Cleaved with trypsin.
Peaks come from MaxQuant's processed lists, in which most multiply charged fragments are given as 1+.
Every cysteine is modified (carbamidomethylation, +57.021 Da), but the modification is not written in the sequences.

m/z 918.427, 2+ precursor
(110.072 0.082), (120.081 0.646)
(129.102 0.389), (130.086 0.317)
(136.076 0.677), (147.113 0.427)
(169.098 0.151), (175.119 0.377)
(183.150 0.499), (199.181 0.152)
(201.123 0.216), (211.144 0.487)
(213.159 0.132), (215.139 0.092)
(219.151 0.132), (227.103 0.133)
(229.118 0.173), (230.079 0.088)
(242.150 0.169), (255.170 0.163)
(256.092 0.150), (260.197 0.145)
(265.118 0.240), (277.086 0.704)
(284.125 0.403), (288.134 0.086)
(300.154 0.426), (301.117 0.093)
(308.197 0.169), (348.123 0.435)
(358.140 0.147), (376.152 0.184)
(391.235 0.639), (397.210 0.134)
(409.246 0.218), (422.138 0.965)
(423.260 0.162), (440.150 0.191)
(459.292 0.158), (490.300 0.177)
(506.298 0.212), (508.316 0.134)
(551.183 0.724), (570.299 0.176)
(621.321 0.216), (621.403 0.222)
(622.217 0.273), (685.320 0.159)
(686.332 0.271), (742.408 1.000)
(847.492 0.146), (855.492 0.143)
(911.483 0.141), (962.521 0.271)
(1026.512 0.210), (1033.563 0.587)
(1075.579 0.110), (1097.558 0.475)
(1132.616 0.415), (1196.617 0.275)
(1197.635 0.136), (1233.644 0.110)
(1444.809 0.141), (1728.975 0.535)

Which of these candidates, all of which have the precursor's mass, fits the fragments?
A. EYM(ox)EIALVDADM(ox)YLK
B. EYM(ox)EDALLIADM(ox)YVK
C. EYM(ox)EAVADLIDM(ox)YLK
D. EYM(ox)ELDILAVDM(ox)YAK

Candidate C: EYM(ox)EAVADLIDM(ox)YLK.

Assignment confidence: confident
Marked peaks: 129.102 -> y1-H2O; 130.086 -> y1-NH3; 136.076 -> Y immonium; 147.113 -> y1; 242.150 -> internal-AVA; 260.197 -> y2; 265.118 -> a2; 300.154 -> internal-EAV; 348.123 -> internal-M(ox)EA; 376.152 -> b3-CH4SO; 422.138 -> b3-H2O; 423.260 -> y3; 440.150 -> b3; 506.298 -> y4-CH4SO; 551.183 -> b4-H2O; 570.299 -> y4; 621.321 -> y5-CH4SO; 622.217 -> b5-H2O; 685.320 -> y5; 847.492 -> y7-CH4SO; 911.483 -> y7; 962.521 -> y8-CH4SO; 1026.512 -> y8; 1033.563 -> y9-CH4SO; 1097.558 -> y9; 1196.617 -> y10